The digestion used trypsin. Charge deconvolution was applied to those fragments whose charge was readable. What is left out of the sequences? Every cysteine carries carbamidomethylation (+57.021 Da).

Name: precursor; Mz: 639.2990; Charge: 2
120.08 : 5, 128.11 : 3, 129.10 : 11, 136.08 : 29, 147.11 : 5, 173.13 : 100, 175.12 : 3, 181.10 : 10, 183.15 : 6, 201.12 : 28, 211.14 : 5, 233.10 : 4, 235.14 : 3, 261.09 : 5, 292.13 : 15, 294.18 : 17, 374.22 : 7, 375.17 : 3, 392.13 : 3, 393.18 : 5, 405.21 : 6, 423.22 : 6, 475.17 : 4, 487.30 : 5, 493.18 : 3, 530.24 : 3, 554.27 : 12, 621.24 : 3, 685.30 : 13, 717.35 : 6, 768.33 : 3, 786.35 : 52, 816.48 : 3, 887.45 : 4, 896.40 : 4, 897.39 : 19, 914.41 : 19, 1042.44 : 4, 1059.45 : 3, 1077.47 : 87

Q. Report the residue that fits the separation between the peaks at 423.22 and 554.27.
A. The residue matching the gap of 131.05 is methionine (M), residue mass 131.04.

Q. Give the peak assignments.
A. 120.08 = immonium F | 129.10 = y1-H2O | 136.08 = immonium Y | 147.11 = y1 | 173.13 = a2 | 201.12 = b2 | 233.10 = internal-TM | 261.09 = internal-ME | 292.13 = internal-YQ | 294.18 = y2 | 375.17 = internal-YQT-H2O | 392.13 = internal-MME | 393.18 = internal-YQT | 405.21 = y3-H2O | 423.22 = y3 | 493.18 = internal-TMME | 530.24 = y8-H2O++ | 554.27 = y4 | 685.30 = y5 | 786.35 = y6 | 896.40 = y7-H2O | 897.39 = y7-NH3 | 914.41 = y7 | 1077.47 = y8

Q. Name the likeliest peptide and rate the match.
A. TVYQTMMEFK, 99%

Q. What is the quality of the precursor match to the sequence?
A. With a calculated m/z of 639.2989, the error comes to +0.2 ppm.

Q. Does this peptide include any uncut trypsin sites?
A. None present.

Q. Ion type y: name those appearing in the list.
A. y1, y2, y3, y4, y5, y6, y7 and y8.

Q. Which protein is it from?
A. Uncharacterized protein LOC113497858 (LOC113497858, A0A7E5VZ84, Trichoplusia ni), residues 391 to 400.